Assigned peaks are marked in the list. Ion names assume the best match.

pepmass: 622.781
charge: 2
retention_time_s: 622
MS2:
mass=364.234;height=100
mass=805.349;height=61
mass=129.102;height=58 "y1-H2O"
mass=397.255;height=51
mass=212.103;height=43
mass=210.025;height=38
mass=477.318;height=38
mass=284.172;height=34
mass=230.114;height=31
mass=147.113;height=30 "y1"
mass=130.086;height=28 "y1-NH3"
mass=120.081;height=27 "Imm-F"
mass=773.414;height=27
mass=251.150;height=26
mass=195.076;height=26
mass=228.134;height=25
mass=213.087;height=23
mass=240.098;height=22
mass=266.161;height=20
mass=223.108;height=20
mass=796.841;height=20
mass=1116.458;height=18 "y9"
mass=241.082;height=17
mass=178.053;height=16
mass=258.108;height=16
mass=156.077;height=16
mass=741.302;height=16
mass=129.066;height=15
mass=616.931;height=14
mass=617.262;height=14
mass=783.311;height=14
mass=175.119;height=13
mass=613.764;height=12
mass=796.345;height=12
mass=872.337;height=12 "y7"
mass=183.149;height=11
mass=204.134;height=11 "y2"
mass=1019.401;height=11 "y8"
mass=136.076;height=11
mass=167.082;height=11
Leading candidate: KPFSC(cam)NFC(cam)GK
Assignment confidence: 90%
Mods: carbamidomethylation on C5 and carbamidomethylation on C8 | Formula: C54H81N15O15S2 | Calculated monoisotopic mass: 1243.5478 Da | Matched intensity: 19% | Bond coverage: 5 of 9 | Neutral mass: 1243.547 Da | Residues the ladder does not order: S4-C8

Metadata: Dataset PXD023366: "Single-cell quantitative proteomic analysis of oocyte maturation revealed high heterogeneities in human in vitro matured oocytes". In terms of species, the sample is from Homo sapiens. Experimental condition: material: oocyte (single cell); time: metaphase II; treatment: in vitro maturation. The peptides result from digestion with trypsin. The measurements used Q Exactive HF as the mass spectrometer and HCD for fragmentation.